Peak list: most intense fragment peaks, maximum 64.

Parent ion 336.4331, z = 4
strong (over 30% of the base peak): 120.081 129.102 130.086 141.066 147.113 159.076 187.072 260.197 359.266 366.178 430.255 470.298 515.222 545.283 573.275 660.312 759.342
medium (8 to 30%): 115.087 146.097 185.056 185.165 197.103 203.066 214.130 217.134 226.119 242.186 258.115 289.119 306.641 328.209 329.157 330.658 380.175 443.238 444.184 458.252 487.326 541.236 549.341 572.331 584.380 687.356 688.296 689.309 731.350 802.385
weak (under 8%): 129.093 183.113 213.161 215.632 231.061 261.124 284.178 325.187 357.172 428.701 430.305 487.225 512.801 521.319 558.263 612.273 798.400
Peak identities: 120.081 = imm F, 129.102 = y1-18, 130.086 = y1-17, 147.113 = y1, 159.076 = a2, 185.165 = internal VI-28, 187.072 = b2, 203.066 = internal DD-28, 213.161 = internal VI, 214.130 = internal GR, 226.119 = internal PQ, 231.061 = internal DD, 242.186 = y2-18, 258.115 = b5^2, 260.197 = y2, 284.178 = y5-17^2, 306.641 = b6^2, 325.187 = internal PQV, 329.157 = internal DGR, 359.266 = y3, 380.175 = b7^2, 428.701 = b8^2, 444.184 = internal DDGR, 458.252 = internal GRPF, 470.298 = y4-17, 487.225 = a5, 487.326 = y4, 512.801 = y9-17^2, 515.222 = b5, 521.319 = y9^2, 584.380 = y5, 612.273 = b6, 731.350 = a7, 759.342 = b7
Top candidate: ADDGRPFPQVIK
Posterior probability: 0.99
Formula: C60H95N17O18
Monoisotopic mass: 1341.7041 Da
Mass error: -0.6 ppm
Explained intensity: 60%
Protein: Fructose-bisphosphate aldolase A (ALDOA, P04075)
Residues: 88-99
Organism: Homo sapiens

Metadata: Sample organism: Homo sapiens. The protease here was trypsin. The data were collected using HCD fragmentation.